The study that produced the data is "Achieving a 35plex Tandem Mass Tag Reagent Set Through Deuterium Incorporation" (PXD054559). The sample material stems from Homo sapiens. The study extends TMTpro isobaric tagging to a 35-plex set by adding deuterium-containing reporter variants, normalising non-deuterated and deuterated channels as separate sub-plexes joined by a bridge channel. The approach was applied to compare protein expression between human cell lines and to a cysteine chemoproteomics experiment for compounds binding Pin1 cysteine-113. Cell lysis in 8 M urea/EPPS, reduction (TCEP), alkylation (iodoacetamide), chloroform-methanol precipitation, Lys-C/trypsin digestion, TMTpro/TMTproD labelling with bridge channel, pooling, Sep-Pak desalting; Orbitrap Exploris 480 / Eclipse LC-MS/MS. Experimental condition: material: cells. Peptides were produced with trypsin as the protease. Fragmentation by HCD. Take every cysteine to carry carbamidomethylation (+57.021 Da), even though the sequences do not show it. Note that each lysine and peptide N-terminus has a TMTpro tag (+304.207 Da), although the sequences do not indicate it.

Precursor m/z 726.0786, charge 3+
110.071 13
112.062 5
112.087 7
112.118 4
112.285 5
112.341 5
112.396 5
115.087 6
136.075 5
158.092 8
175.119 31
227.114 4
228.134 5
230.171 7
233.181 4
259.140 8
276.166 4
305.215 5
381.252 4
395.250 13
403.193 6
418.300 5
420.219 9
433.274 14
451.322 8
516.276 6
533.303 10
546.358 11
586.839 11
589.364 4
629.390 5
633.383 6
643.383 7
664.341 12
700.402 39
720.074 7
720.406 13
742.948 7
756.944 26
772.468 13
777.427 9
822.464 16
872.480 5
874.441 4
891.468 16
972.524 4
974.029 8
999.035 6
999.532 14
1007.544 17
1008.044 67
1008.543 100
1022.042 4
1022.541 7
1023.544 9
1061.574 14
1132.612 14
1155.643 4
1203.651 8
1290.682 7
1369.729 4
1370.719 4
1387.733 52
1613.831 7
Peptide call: QISRPSAAGINLMIGSTR 99%
Chemical formula: C86[13C]7H163N27[15N]2O28S
Error: +1.0 ppm
Explained intensity: 57%
Bond coverage: 16 of 17
Protein match: ATP-dependent RNA helicase A (DHX9, Q08211)
Position in protein: 1137-1154
Protein's organism: Homo sapiens
Neutral mass: 2175.214 Da
Peaks accounted for: 1387.733 y14+, 700.402 b11++, 175.119 y1+, 756.944 b12++, 822.464 b13++, 891.468 y8+, 1061.574 y10+, 1132.612 y11+, 433.274 b1+, 395.250 b4++, 720.406 prec-NH3+++, 772.468 b4-NH3+, 664.341 y6+, 586.839 b9++, 546.358 b2+, 533.303 y5+, 777.427 y7+, 420.219 y4+, 259.140 y2-NH3+, 158.092 y1-NH3+, 1203.651 y12+, 112.087 Imm-R-NH3, 720.074 prec-H2O+++, 643.383 b10++, 1290.682 y13+, 1613.831 y16-NH3+, 403.193 y4-NH3+, 516.276 y5-NH3+, 633.383 b3+, 872.480 y17++, 305.215 whole tag, 228.134 internal IN, 1370.719 y14-NH3+, 276.166 y2+, 1369.729 y14-H2O+, 874.441 y8-NH3+, 1155.643 b9-NH3+